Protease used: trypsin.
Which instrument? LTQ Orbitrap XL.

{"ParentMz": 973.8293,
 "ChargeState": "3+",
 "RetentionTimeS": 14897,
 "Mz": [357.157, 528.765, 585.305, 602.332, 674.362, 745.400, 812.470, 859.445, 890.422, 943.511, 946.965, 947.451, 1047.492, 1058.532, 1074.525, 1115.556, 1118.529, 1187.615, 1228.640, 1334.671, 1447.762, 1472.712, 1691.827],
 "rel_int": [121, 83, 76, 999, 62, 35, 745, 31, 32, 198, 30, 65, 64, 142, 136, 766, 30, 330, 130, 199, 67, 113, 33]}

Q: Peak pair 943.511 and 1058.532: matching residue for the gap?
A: The gap comes to 115.021. The residue that fits is aspartate (D), residue mass 115.027.

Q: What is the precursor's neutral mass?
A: (m/z − 1.00728) × 3 = 2918.466 Da.

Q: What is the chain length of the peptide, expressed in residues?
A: Residue count: 27.

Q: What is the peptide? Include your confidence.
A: {"AGRFELANGGTLFLDEIGDMPLPMQVK": "99%"}

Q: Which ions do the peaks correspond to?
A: [(602.33, "y5"), (812.47, "y7"), (943.51, "y8"), (1058.53, "y9"), (1115.56, "y10"), (1228.64, "y11"), (1472.71, "y13"), (674.36, "b6"), (745.40, "b7"), (859.45, "b8"), (1074.53, "b11"), (1187.62, "b12"), (1334.67, "b13"), (1447.76, "b14"), (1691.83, "b16"), (585.31, "y5-NH3"), (528.77, "b11-H2O 2+"), (357.16, "internal PMQ")]

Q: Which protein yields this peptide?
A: Transcriptional regulator FleQ (fleQ, Q88ET0), residues 231 to 257.

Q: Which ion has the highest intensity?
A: Ion: y5. m/z: 602.332. Corresponds to the last 5 residues (PMQVK), charge 1+.

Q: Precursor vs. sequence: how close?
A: Compared with the calculated m/z (973.8296), the error amounts to -0.3 ppm.

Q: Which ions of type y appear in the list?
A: y5, y7, y8, y9, y10, y11 and y13.